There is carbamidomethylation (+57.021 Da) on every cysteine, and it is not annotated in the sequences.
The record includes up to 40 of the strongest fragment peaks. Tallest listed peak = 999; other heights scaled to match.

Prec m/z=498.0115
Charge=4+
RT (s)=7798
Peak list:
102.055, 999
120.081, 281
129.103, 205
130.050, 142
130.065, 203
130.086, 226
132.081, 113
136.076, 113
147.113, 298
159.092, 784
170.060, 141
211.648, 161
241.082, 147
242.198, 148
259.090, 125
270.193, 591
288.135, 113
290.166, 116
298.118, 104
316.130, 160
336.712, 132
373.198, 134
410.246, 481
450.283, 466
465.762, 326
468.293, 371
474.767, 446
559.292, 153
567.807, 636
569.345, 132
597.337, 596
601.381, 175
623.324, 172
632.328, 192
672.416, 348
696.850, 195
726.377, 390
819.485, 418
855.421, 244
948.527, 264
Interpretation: RLPTEEEWEFAARGGLK, probability 0.99
Theoretical neutral mass: 1988.0116 Da
Precursor error: +2.7 ppm
Explained intensity: 91%
Species: Homo sapiens
Order not fixed by the main ion series: R1-L2, P3-T4, A12-L16
Labelled peaks: 102.055: immonium E; 120.081: immonium F; 129.103: y1-H2O; 130.086: y1-NH3; 147.113: y1; 159.092: immonium W; 241.082: internal EE-H2O; 242.198: a2; 259.090: internal EE; 270.193: b2; 288.135: internal EW-CO; 290.166: b5-H2O++; 298.118: internal EW-H2O; 316.130: internal EW; 336.712: y7++; 410.246: y8++; 450.283: b4-H2O; 465.762: y9-H2O++; 468.293: b4; 474.767: y9++; 559.292: y10-NH3++; 567.807: y10++; 569.345: a5; 597.337: b5; 601.381: y6; 623.324: y11-H2O++; 632.328: y11++; 672.416: y7; 696.850: y12++; 726.377: b6; 819.485: y8; 855.421: b7; 948.527: y9

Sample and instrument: The biological material was derived from Homo sapiens. Conditions of this sample: method: Q Exactive, LC-MS/MS. Proteolytic enzyme: trypsin. Fragmentation = HCD.